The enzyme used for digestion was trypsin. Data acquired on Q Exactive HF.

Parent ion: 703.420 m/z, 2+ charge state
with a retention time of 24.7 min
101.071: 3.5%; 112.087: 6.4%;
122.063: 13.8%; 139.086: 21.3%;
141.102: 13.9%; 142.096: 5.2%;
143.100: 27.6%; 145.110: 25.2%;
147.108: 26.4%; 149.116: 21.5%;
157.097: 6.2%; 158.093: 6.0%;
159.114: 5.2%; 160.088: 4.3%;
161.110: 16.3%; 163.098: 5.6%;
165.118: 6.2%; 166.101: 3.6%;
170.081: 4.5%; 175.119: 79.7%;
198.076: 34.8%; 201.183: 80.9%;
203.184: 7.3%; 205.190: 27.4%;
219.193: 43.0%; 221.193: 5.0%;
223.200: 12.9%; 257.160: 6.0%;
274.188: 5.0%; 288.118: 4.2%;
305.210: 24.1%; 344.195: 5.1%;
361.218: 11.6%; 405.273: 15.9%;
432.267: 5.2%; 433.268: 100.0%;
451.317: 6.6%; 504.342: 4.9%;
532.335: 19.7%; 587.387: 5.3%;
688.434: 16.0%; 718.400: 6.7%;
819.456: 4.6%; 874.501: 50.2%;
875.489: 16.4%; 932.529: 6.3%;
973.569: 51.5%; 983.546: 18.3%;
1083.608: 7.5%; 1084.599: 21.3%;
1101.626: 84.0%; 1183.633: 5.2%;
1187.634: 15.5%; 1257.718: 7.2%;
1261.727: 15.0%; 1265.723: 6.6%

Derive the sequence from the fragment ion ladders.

The precursor sits at m/z 703.420 with charge 2+, so the neutral mass is 1404.825 Da.

For the y series, read from the C-terminus and start from water plus a proton (19.018):
y1 175.119: +156.101 = R
y2 274.188: +99.069 = V
y3 361.218: +87.030 = S
y5 587.387: +226.169 = possibly L/I + L/I
y6 688.434: +101.047 = T
y ion 874.501: +186.067 = a gap, perhaps W, or A + D, or E + G
y ion 973.569: +99.068 = V
From the end of the y ladder to the whole peptide (MH+): 432.26 = Q with the terminal +304.21

Series: b; read from: N-terminus; start: a proton (1.007):
b1 433.268: +432.261 = Q with the terminal +304.21
b2 532.335: +99.067 = V
b ion 718.400: +186.065 = a gap, perhaps W, or A + D, or E + G
b ion 819.456: +101.056 = T
b ion 932.529: +113.073 = L/I

Between the cleavages of b 932.529 and y 361.218, by the precursor mass: 113.09 = L/I

So far the sequence reads (itraq8)-QV<186.065>TLLSVR, with masses in place of the unread parts. Each L may be isoleucine.

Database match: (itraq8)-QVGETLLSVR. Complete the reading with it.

- GE: calculated 186.064, observed 186.065
Total: 1404.824 Da calculated, 1404.825 Da from the precursor.

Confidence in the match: firm, 99%
Fragment annotation:
  433.268 b1
  175.119 y1
  973.569 y9
  874.501 y8
  305.210 whole tag
  532.335 b2
  688.434 y6
  405.273 a1
  361.218 y3
  718.400 b4
  112.087 imm(R-NH3)
  932.529 b6
  158.093 y1-NH3
  257.160 y2-NH3
  587.387 y5
  344.195 y3-NH3
  274.188 y2
  504.342 a2
  819.456 b5
  288.118 int(GET)
  101.071 imm(Q)